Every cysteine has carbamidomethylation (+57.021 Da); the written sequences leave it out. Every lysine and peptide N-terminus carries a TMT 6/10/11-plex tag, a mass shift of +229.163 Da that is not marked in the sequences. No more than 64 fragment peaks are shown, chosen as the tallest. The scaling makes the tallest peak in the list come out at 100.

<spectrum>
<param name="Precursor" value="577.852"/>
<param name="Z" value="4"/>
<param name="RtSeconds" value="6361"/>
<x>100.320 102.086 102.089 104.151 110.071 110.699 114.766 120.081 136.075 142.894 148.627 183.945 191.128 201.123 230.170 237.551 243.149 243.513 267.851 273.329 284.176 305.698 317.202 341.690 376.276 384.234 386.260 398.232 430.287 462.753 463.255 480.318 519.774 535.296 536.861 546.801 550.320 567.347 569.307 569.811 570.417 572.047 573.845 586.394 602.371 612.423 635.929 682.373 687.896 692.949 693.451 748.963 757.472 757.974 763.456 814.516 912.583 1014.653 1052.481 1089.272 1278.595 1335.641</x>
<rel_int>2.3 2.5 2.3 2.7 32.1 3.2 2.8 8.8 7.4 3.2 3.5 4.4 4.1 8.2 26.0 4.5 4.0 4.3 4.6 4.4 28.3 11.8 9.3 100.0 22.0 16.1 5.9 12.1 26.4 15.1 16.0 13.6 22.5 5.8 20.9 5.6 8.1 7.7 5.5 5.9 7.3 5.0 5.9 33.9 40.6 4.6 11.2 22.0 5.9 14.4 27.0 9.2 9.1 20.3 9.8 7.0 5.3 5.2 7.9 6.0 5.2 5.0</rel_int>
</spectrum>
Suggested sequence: SIHDIENVVLKPEK
Conf.: very strong
PTMs: only the fixed ones
Share of listed intensity explained: 67%
Bond coverage: 12 of 13
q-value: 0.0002
Protein: Calcitonin gene-related peptide type 1 receptor (CALCRL, A0ABI7YR88)
Protein's organism: Felis catus
Order not fixed by the main ion series: P12-E13
Assignments:
  341.690 b4(2+)
  602.371 y3
  586.394 y6(2+)
  110.071 imm. H
  284.176 b3(2+)
  430.287 b2
  230.170 cleaved tag
  519.774 b7(2+)
  682.373 b4
  376.276 y1
  536.861 y5(2+)
  463.255 b6(2+) iso1
  462.753 b6(2+)
  692.949 y8(2+)
  480.318 y4(2+)
  398.232 b5(2+)
  635.929 y7(2+)
  317.202 b1
  748.963 y9-17(2+)
  757.472 y9(2+)
  567.347 b3
  570.417 internal-VLK
  569.811 b8(2+) iso1
  569.307 b8(2+)

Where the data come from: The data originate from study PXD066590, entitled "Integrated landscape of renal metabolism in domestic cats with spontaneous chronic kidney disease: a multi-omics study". Sample species: Felis catus. Sample conditions: material: kidney medulla. The peptides come from proteins digested with trypsin. Spectra from Orbitrap Fusion Lumos.